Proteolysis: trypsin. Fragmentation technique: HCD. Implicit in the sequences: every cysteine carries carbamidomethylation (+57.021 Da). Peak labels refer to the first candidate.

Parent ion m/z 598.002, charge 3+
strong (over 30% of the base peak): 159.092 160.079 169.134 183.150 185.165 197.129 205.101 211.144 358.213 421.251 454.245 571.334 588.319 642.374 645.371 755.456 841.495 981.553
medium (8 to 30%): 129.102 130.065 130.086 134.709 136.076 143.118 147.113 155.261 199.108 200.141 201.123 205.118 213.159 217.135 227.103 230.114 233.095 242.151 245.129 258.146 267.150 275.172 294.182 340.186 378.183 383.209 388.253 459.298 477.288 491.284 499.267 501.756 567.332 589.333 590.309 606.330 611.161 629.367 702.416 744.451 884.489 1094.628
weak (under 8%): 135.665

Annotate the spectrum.
y5: 645.371
y7: 841.495
internal PVWA: 454.245
y7^2: 421.251
imm W: 159.092
internal PLF: 358.213
a2: 205.101
y1-18: 129.102
b2: 233.095
y4: 459.298
internal PLFFT: 606.330
internal PVW: 383.209
internal PVWAL: 567.332
y2-17: 258.146
y1: 147.113
b5: 590.309
y2: 275.172
y6: 744.451
y1-17: 130.086
internal WALQ: 499.267
y3: 388.253

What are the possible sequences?
MTPLFFTLPVWALQK
Est. probability: 99%

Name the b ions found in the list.
b2 and b5.

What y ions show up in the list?
y1, y2, y3, y4, y5, y6 and y7.